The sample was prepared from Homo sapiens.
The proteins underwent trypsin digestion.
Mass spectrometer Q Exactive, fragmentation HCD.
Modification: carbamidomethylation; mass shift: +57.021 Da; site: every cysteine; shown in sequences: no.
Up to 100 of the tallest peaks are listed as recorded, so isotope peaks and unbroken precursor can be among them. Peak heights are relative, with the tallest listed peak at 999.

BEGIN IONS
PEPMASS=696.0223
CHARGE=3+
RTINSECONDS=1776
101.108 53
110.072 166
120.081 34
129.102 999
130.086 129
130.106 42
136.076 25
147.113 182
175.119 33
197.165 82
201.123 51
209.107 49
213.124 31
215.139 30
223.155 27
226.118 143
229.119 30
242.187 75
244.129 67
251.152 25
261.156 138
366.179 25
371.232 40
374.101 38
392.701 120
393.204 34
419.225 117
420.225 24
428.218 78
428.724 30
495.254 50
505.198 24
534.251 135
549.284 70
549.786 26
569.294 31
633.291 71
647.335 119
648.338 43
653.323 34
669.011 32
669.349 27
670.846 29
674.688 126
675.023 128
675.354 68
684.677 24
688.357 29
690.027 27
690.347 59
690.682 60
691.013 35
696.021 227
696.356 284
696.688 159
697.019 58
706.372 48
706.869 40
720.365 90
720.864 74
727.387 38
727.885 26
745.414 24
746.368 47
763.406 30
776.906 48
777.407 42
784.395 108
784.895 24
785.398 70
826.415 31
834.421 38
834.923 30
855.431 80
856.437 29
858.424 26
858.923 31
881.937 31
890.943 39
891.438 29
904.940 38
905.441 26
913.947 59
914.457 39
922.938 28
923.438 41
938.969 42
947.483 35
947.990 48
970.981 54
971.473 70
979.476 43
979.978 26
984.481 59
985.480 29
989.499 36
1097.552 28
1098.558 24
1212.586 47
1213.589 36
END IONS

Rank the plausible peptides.
  KLEM(ox)DLKDLEAHIDSANK, very high, 99%

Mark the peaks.
101.108 a1, 110.072 immonium H, 129.102 y1-H2O, 130.086 y1-NH3, 130.106 y1-H2O M+1, 147.113 y1, 201.123 internal-DL-CO, 223.155 internal-HI-CO, 229.119 internal-DL, 242.187 b2, 244.129 y2-NH3, 251.152 internal-HI, 261.156 y2, 366.179 internal-HID, 371.232 b3, 392.701 y7^2, 393.204 y7^2 M+1, 419.225 y4, 420.225 y4 M+1, 428.218 y8^2, 428.724 y8^2 M+1, 495.254 b8^2, 505.198 internal-LEM(ox)D, 534.251 y5, 549.284 y10^2, 549.786 y10^2 M+1, 569.294 b5-CH4SO, 633.291 b5, 647.335 y6, 648.338 y6 M+1, 653.323 y17^3, 670.846 y12^2, 674.688 precursor-CH4SO^3, 675.023 precursor-CH4SO^3 M+1, 675.354 precursor-CH4SO^3 M+2, 690.347 precursor-NH3^3, 690.682 precursor-NH3^3 M+1, 691.013 precursor-NH3^3 M+2, 696.021 precursor^3, 696.356 precursor^3 M+1, 696.688 precursor^3 M+2, 697.019 precursor^3 M+3, 720.365 b12^2, 720.864 b12^2 M+1, 727.387 y13^2, 727.885 y13^2 M+1, 746.368 b6, 776.906 b13^2, 777.407 b13^2 M+1, 784.395 y7, 785.398 y7 M+1, 826.415 y15-CH4SO^2, 834.421 b14^2, 834.923 b14^2 M+1, 855.431 y8, 856.437 y8 M+1, 858.424 y15^2, 858.923 y15^2 M+1, 890.943 y16-CH4SO^2, 891.438 y16-CH4SO^2 M+1, 904.940 b16-NH3^2, 905.441 b16-NH3^2 M+1, 922.938 y16^2, 923.438 y16^2 M+1, 947.483 y17-CH4SO^2, 947.990 y17-CH4SO^2 M+1, 979.476 y17^2, 979.978 y17^2 M+1, 984.481 y9, 985.480 y9 M+1, 989.499 b8, 1097.552 y10, 1098.558 y10 M+1, 1212.586 y11, 1213.589 y11 M+1